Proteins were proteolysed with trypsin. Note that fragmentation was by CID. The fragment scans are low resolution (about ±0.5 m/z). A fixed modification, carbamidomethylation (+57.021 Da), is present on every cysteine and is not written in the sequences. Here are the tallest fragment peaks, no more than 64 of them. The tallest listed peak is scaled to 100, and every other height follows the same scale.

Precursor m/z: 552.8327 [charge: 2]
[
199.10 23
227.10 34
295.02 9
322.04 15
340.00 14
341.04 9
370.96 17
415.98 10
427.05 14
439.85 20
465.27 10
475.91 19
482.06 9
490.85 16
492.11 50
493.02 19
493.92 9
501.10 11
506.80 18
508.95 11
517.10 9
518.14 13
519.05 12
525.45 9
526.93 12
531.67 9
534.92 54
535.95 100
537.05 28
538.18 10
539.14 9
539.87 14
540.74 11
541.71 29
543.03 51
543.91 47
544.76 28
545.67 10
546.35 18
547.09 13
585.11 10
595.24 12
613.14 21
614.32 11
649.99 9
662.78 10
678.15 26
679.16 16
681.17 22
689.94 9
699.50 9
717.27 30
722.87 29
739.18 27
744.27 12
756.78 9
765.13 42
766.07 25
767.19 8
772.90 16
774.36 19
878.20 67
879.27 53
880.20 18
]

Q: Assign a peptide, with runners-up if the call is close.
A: LLLSWGIFR (prob. 95%)

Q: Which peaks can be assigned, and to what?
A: a2 at 199.10, b2 at 227.10, y2 or b3-H2O at 322.04, b3 at 340.00, b4 at 427.05, y4 at 492.11, y4 13C at 493.02, b5-H2O at 595.24, b5 at 613.14, b5 13C at 614.32, y5 at 678.15, y6 at 765.13, y6 13C at 766.07, y7 at 878.20

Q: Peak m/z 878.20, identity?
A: m/z 878.20 is due to y7, that is, the last 7 residues (LSWGIFR), charge 1+.

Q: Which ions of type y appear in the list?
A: y4, y5, y6 and y7.